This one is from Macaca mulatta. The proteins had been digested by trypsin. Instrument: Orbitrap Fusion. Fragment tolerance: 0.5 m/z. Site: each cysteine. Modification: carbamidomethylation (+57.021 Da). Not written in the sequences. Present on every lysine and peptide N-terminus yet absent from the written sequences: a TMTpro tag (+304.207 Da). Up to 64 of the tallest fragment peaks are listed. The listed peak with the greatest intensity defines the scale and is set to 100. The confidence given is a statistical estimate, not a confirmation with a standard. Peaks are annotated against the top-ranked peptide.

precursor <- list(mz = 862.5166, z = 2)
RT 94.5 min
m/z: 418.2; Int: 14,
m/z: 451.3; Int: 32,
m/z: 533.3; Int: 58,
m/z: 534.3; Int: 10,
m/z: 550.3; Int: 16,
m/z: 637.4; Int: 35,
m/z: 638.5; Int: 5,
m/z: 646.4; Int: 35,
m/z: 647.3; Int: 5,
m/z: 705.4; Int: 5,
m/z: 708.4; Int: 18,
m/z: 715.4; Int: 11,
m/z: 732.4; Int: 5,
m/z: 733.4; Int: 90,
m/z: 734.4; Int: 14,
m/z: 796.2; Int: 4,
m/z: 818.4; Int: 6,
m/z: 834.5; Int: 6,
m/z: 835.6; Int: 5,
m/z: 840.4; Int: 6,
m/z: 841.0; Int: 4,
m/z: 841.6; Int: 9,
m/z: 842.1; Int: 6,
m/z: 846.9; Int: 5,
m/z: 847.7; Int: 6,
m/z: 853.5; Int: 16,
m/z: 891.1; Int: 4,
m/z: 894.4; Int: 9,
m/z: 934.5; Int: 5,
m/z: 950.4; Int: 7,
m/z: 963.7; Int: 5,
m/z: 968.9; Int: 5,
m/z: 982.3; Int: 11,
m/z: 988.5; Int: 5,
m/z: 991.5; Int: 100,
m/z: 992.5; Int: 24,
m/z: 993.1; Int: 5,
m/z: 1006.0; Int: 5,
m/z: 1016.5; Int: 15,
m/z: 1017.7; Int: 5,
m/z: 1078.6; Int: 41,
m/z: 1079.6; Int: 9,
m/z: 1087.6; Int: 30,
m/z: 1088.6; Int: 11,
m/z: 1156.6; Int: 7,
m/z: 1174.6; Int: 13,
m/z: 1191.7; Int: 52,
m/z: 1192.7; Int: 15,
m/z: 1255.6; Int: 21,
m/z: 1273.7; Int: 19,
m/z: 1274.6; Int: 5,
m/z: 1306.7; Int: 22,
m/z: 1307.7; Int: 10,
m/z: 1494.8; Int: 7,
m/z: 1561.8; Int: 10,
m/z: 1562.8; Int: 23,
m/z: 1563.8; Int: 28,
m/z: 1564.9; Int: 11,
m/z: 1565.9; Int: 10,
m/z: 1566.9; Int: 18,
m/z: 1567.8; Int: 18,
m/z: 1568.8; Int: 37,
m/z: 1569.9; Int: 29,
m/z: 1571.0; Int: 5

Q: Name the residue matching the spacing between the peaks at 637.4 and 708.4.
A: The residue mass of alanine (A) is 71.0, which matches the gap of 71.0.

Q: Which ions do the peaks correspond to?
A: 418.2 [b1], 451.3 [y1], 533.3 [b2], 534.3 [b2 isotope], 550.3 [y2], 637.4 [y3], 638.5 [y3 isotope], 646.4 [b3], 647.3 [b3 isotope], 705.4 [a4], 708.4 [y4], 715.4 [b4-H2O], 733.4 [b4], 734.4 [b4 isotope], 853.5 [prec-H2O++], 988.5 [a6], 991.5 [y6], 992.5 [y6 isotope], 1016.5 [b6], 1017.7 [b6 isotope], 1078.6 [y7], 1079.6 [y7 isotope], 1087.6 [b7], 1088.6 [b7 isotope], 1156.6 [b8-H2O], 1174.6 [b8], 1191.7 [y8], 1192.7 [y8 isotope], 1255.6 [b9-H2O], 1273.7 [b9], 1274.6 [b9 isotope], 1306.7 [y9], 1307.7 [y9 isotope]

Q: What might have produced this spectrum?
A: LDLSPWASVK (99%)

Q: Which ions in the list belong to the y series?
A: y1, y2, y3, y4, y6, y7, y8 and y9.

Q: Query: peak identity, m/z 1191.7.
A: Ion: y8. m/z: 1191.7. Corresponds to the last 8 residues (LSPWASVK), charge 1+.